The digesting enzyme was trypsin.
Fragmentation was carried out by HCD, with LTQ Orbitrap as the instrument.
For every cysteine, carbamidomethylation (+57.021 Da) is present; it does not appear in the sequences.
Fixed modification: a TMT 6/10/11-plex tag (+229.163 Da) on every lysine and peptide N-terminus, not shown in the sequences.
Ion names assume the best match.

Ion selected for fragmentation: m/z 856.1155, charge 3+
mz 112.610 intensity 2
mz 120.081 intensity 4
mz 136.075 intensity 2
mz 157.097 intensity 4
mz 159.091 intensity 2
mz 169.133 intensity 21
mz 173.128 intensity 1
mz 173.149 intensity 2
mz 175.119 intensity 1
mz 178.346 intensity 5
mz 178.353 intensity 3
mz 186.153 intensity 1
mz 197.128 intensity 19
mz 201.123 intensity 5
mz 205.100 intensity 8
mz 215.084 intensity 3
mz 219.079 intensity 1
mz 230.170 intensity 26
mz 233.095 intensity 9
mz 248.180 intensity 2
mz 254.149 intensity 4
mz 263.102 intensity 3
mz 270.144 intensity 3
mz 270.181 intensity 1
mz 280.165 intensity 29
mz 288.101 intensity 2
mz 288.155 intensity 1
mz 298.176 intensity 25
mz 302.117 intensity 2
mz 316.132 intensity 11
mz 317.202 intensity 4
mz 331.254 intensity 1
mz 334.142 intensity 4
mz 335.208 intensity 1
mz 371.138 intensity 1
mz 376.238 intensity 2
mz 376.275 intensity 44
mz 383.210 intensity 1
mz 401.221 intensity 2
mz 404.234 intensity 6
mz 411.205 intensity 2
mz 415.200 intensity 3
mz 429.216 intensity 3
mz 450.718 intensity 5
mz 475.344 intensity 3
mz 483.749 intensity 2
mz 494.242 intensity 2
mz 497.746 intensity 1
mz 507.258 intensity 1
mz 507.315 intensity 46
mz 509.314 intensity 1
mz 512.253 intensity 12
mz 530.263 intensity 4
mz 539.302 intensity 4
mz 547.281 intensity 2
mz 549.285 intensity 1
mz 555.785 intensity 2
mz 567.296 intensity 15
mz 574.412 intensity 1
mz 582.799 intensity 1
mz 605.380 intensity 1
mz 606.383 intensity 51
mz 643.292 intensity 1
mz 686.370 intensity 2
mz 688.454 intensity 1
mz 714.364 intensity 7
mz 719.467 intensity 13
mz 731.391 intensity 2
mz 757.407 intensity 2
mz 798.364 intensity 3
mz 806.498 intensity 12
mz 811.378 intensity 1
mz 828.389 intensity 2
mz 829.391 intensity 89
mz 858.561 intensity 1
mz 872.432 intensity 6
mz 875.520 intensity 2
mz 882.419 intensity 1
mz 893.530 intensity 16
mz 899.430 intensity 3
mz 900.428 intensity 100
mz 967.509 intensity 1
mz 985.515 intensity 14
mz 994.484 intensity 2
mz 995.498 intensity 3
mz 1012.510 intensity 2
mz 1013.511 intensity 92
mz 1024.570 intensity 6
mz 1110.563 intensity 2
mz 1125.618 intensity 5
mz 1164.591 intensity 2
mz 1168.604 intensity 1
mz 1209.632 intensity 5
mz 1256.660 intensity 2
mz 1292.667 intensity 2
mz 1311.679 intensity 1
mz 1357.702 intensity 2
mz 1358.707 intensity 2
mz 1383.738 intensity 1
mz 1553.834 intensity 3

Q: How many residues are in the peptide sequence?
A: A total of 19 residues.

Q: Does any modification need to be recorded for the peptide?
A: No reportable modification.

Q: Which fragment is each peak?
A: {"F immonium": 120.081, "Y immonium": 136.075, "PV-CO internal": 169.133, "VT-CO internal": 173.128, "PV internal": 197.128, "VT internal": 201.123, "TM-CO internal": 205.100, "TM-H2O internal": 215.084, "MS internal": 219.079, "tag ion": 230.170, "TM internal": 233.095, "FD internal": 263.102, "SSI-H2O internal": 270.144, "PVT-H2O internal": 280.165, "SSI internal": 288.155, "PVT internal": 298.176, "TMT-H2O internal": 316.132, "b1": 317.202, "TMT internal": 334.142, "a2": 376.238, "y1": 376.275, "b2": 404.234, "PVTM internal": 429.216, "y2": 507.315, "PVTMT internal": 530.263, "a3": 539.302, "b3-H2O": 549.285, "b3": 567.296, "y3": 606.383, "a4": 686.370, "b4": 714.364, "y4": 719.467, "y5": 806.498, "b5-H2O": 811.378, "b5": 829.391, "a6": 872.432, "y6-H2O": 875.520, "b6-H2O": 882.419, "y6": 893.530, "b6": 900.428, "a7": 985.515, "b7-H2O": 995.498, "b7": 1013.511, "y7": 1024.570, "b8": 1110.563, "y8": 1125.618, "b9": 1209.632, "y9": 1256.660, "b10-H2O": 1292.667, "y10": 1357.702, "y10 iso1": 1358.707, "y12": 1553.834}

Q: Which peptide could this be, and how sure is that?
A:
#1 SSYFDAIPVTMTMSSIVMK - near certain